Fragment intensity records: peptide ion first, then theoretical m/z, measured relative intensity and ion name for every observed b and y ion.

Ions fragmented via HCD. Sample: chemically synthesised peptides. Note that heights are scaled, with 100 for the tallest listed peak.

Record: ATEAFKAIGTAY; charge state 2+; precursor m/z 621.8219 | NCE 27
173.092	50	b2+
182.081	100	y1+
253.118	56	y2+
302.135	19	b3+
373.172	15	b4+
411.187	9	y4+
495.766	6	b10++
520.240	9	b5+
648.335	7	b6+
719.372	22	b7+
723.404	25	y7+
832.456	35	b8+
870.472	43	y8+
889.478	23	b9+
941.509	39	y9+
990.525	35	b10+
1061.563	26	b11+
1070.552	33	y10+

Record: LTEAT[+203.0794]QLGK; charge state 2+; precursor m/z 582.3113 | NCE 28
147.113	25	y1+
204.134	25	y2+
215.139	100	b2+
317.218	32	y3+
415.219	15	b4+
445.277	46	y4+
820.441	29	y6+
949.484	70	y7+

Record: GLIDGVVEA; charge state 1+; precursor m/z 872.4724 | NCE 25
171.113	3	b2+
219.098	4	y2+
284.197	5	b3+
318.166	10	y3+
399.224	13	b4+
417.234	3	y4+
456.245	12	b5+
474.256	5	y5+
555.314	100	b6+
589.283	8	y6+
654.382	59	b7+
702.367	5	y7+
783.425	31	b8+

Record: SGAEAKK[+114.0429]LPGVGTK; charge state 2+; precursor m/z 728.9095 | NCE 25
248.160	11	y2+
305.182	31	y3+
345.140	13	b4+
416.178	18	b5+
521.324	9	y9++
544.273	15	b6+
556.843	41	y10++
558.325	100	y6+
621.364	14	y11++
655.857	17	b13++
656.883	15	y12++
671.409	34	y7+
685.394	7	y13++
786.410	23	b7+
899.495	74	b8+
913.547	51	y8+
1041.641	22	y9+
1112.679	16	y10+
1152.637	23	b11+

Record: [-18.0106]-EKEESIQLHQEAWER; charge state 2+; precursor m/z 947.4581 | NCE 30
175.119	23	y1+
240.134	11	b2+
304.162	11	y2+
369.177	16	b3+
478.223	3	y7++
490.241	17	y3+
498.219	19	b4+
561.278	29	y4+
585.251	14	b5+
655.336	3	y10++
690.321	29	y5+
698.336	12	b6+
698.852	12	y11++
763.373	14	y12++
818.379	49	y6+
826.394	16	b7+
827.895	10	y13++
955.438	100	y7+
1068.522	59	y8+
1076.537	22	b9+
1196.581	64	y9+
1204.596	12	b10+
1309.665	16	y10+
1333.638	9	b11+
1396.697	16	y11+
1404.675	5	b12+
1525.739	3	y12+

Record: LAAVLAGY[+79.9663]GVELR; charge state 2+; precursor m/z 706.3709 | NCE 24
175.119	5	y1+
185.128	11	b2+
256.166	31	b3+
288.203	7	y2+
355.234	48	b4+
417.246	7	y3+
468.318	27	b5+
472.716	3	y8++
516.314	2	y4+
529.258	12	y9++
539.355	22	b6+
573.336	13	y5+
578.792	12	y10++
596.377	3	b7+
614.310	9	y11++
649.829	2	y12++
816.365	10	y6+
839.406	5	b8+
873.387	91	y7+
896.428	2	b9+
944.424	100	y8+
995.496	4	b10+
1057.508	77	y9+
1124.539	3	b11+
1156.576	10	y10+
1227.613	5	y11+
1237.623	2	b12+

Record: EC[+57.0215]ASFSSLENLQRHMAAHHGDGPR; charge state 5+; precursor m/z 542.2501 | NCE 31
175.119	22	y1+
272.172	4	y2+
290.081	11	b2+
319.654	49	y6++
329.193	100	y3+
361.118	3	b3+
388.183	16	y7++
423.702	6	y8++
444.220	6	y4+
448.150	5	b4+
459.220	9	y9++
490.569	8	y13+++
501.242	55	y5+
524.741	12	y10++
528.264	8	y14+++
566.278	29	y15+++
593.270	4	y11++
609.292	44	y16+++
638.300	42	y6+
646.987	32	y17+++
671.321	8	y12++
675.998	43	y18+++
705.008	50	y19+++
735.350	10	y13++
736.334	3	b19+++
754.031	6	y20+++
775.359	16	y7+
791.892	10	y14++
846.397	8	y8+
848.914	15	y15++
913.435	16	y16++
917.434	12	y9+
1013.493	3	y18++

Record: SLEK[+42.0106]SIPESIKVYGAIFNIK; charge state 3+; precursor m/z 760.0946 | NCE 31
147.113	8	y1+
201.123	29	b2+
260.197	5	y2+
330.166	6	b3+
353.218	6	y6++
374.240	7	y3+
399.224	5	b7++
500.271	10	b4+
521.308	10	y4+
576.842	5	y10++
587.304	1	b5+
634.392	2	y5+
676.900	7	y12++
705.429	4	y6+
762.451	14	y7+
789.948	100	y14++
846.490	13	y15++
890.006	32	y16++
925.514	30	y8+
975.059	18	y17++
1024.583	21	y9+
1039.580	15	y18++
1152.678	13	y10+
1265.762	1	y11+
1352.794	4	y12+
1578.889	15	y14+

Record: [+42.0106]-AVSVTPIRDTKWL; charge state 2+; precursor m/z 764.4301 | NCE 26
213.123	24	b2+
300.155	32	b3+
318.181	62	y2+
399.224	31	b4+
446.276	8	y3+
500.271	54	b5+
514.798	10	y8++
547.324	20	y4+
565.322	21	y9++
597.324	3	b6+
605.843	5	b11++
614.856	10	y10++
658.372	39	y11++
662.351	4	y5+
698.883	100	b12++
707.906	32	y12++
818.452	8	y6+
866.509	4	b8+
931.536	2	y7+
981.536	29	b9+
1028.589	80	y8+
1082.584	16	b10+
1129.636	58	y9+
1210.679	72	b11+
1228.705	12	y10+
1315.737	16	y11+

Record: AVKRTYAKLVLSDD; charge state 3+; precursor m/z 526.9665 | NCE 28
134.045	100	y1+
171.113	24	b2+
249.072	100	y2+
336.104	35	y3+
360.214	12	b6++
449.188	12	y4+
459.780	12	b8++
516.322	82	b9++
565.856	76	b10++
622.398	82	b11++
665.914	59	b12++
704.893	53	y12++
719.420	24	b6+
723.427	82	b13++
754.428	18	y13++
790.457	12	b7+
860.472	6	y8+
918.552	6	b8+
1031.636	12	b9+

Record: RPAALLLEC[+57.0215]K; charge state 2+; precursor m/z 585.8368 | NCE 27
147.113	22	y1+
254.161	3	b2+
307.143	100	y2+
311.705	3	b6++
325.198	1	b3+
368.247	5	b7++
396.235	3	b4+
432.769	7	b8++
436.186	14	y3+
507.786	2	y9++
509.319	9	b5+
512.784	2	b9++
549.270	11	y4+
622.404	28	b6+
662.354	4	y5+
735.488	33	b7+
775.438	2	y6+
864.530	83	b8+
917.512	2	y8+
1014.565	11	y9+
1024.561	18	b9+